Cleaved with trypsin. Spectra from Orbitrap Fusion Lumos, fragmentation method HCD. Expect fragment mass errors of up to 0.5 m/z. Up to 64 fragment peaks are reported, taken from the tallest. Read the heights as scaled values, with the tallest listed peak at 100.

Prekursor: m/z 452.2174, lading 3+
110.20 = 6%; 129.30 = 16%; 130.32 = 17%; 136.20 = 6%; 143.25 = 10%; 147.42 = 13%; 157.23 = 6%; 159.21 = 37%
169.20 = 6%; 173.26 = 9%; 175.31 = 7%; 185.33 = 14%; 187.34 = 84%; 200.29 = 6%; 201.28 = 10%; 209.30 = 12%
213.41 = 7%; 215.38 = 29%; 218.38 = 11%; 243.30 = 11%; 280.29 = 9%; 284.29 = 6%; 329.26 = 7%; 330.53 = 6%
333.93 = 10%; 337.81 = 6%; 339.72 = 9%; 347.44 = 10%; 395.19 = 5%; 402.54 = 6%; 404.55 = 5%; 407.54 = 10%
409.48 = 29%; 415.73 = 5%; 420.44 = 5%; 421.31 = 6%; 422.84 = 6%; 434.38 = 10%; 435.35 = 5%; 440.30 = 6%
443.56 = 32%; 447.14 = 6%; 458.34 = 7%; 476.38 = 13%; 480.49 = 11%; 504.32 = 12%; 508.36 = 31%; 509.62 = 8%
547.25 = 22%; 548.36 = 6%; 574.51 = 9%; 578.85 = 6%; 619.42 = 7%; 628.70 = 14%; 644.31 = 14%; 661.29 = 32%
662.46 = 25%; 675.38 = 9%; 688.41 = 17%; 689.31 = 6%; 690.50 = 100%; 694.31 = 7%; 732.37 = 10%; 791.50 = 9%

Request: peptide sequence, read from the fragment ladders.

Converting the precursor at m/z 452.2174 (3+) to neutral mass gives 1353.630 Da.

From the C-terminus, the y series, with water plus one proton (19.018) as its origin:
y1 147.42: +128.40 = K/Q
y2 218.38: +70.96 = A
y3 347.44: +129.06 = E
y4 476.38: +128.94 = E
y5 547.25: +70.87 = A
y6 661.29: +114.04 = N
Difference between MH+ and the last y ion: 693.35 = an unread stretch

Series: b; read from: N-terminus; start: a proton (1.007):
b2 209.30: +208.29 = tentatively A + H, order unknown
b3 280.29: +70.99 = A
b4 409.48: +129.19 = E
b5 508.36: +98.88 = V

Across the two ladders, b 508.36 to the complement of y 661.29: 185.99 = W

Together the steps give (208.29 Da)AEVWNAEEA(K/Q), with each open stretch written as its mass.

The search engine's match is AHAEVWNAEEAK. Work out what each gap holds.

AH accounts for the 208.29 gap (calc. 208.096).
Calculated mass 1353.631 Da; observed 1353.630 Da.

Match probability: 99%
What each peak is:
110.20,imm(H)
129.30,y1-18
130.32,y1-17
147.42,y1
159.21,imm(W)
200.29,y2-18
201.28,y2-17
209.30,b2
218.38,y2
280.29,b3
329.26,y3-18
347.44,y3
409.48,b4
440.30,b8^2
458.34,y4-18
476.38,y4
508.36,b5
547.25,y5
548.36,y5 iso1
661.29,y6